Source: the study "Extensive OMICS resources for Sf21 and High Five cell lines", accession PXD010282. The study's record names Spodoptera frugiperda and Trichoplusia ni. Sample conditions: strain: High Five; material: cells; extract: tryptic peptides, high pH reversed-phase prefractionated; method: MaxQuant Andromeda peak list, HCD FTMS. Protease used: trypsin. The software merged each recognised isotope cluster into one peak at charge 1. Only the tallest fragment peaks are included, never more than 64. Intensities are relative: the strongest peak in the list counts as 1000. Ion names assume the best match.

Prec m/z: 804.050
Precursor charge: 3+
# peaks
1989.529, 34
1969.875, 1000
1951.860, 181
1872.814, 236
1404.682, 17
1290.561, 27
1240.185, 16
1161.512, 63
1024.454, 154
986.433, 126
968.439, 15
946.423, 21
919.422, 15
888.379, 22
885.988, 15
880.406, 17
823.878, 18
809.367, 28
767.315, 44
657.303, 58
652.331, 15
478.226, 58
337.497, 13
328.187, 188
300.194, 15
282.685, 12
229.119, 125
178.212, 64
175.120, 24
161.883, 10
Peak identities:
- y1, 175.12
- y4, 478.23
- y7, 767.32
- y8, 880.41
- y10, 1024.45
- y11, 1161.51
- y12, 1290.56
- y15++, 823.88
- y16++, 888.38
- y17, 1872.81
- y18, 1969.88
- b2, 229.12
- b3, 328.19
- y18-H2O, 1951.86
- a3, 300.19
Peptide call: LDVIPPENEIEHGSLSSDSSER
Match probability: 99%
Share of listed intensity explained: 83% | Cleavages seen: 13 of 21